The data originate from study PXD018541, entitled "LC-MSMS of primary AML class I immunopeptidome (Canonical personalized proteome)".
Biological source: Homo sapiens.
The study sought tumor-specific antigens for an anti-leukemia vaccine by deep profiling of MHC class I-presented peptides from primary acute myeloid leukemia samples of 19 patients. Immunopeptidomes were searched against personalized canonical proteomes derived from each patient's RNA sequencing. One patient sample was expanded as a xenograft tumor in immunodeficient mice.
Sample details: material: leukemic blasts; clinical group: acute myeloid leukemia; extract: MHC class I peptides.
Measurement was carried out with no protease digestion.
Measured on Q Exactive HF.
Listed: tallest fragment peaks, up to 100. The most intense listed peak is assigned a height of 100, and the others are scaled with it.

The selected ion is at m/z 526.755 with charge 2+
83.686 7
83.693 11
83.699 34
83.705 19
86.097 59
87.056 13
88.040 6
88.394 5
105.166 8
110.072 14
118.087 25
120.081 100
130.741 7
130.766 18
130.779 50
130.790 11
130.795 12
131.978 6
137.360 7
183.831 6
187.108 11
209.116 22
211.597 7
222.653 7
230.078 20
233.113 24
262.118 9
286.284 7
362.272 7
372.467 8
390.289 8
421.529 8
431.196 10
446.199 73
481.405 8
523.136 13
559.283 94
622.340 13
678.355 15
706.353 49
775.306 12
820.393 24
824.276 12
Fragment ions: 86.097: imm(L/I); 87.056: imm(N); 88.040: imm(D); 118.087: y1; 120.081: imm(F); 230.078: int ND; 233.113: y2; 262.118: int FN; 446.199: b4; 559.283: b5; 678.355: a6; 706.353: b6; 820.393: b7
Peptide: SRSDIFNDV 99%
Molecular formula: C44H69N13O17; Theoretical neutral mass: 1051.4934 Da; Explained intensity: 58%; Cleavages seen: 5 of 8; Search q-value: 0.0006; Taxon: Homo sapiens; Measured neutral mass: 1051.495 Da; Order not fixed by the main ion series: S1-D4